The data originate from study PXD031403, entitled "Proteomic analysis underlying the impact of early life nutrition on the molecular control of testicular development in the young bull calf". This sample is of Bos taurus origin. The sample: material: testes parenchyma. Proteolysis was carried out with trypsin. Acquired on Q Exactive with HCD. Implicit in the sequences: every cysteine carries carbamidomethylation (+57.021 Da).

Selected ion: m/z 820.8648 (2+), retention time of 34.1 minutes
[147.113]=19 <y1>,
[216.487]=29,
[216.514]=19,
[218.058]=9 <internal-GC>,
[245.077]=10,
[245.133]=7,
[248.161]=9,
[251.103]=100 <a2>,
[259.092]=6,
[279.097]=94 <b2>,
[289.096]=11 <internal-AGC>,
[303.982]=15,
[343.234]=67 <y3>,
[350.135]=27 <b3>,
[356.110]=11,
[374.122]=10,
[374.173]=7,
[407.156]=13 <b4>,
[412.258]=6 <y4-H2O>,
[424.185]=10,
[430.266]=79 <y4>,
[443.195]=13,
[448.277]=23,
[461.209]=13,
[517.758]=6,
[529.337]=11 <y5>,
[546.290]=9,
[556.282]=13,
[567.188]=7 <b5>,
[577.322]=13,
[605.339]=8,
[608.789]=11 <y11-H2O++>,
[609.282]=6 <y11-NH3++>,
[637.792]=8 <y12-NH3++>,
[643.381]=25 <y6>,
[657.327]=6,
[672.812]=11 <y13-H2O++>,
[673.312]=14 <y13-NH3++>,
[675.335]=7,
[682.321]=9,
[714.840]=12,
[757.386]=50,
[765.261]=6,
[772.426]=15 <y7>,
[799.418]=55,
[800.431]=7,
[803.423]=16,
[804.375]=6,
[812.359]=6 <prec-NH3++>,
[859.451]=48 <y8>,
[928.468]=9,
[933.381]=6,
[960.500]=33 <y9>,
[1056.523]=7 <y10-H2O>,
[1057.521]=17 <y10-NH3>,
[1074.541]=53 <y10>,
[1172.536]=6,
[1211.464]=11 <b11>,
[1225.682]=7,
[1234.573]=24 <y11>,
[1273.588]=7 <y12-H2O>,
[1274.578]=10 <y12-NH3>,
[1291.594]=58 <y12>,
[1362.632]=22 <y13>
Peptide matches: {"DYAGCNTSENVSPVK": 0.99}
Molecular formula: C67H105N19O27S
Intensity explained: 66%
Bonds covered: 12 of 14
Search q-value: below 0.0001
Protein match: Myelin protein zero-like protein 1 (MPZL1, Q32PI9)
Protein positions: 199-213
Taxon: Bos taurus
Residues the ladder does not order: D1-Y2, P13-V14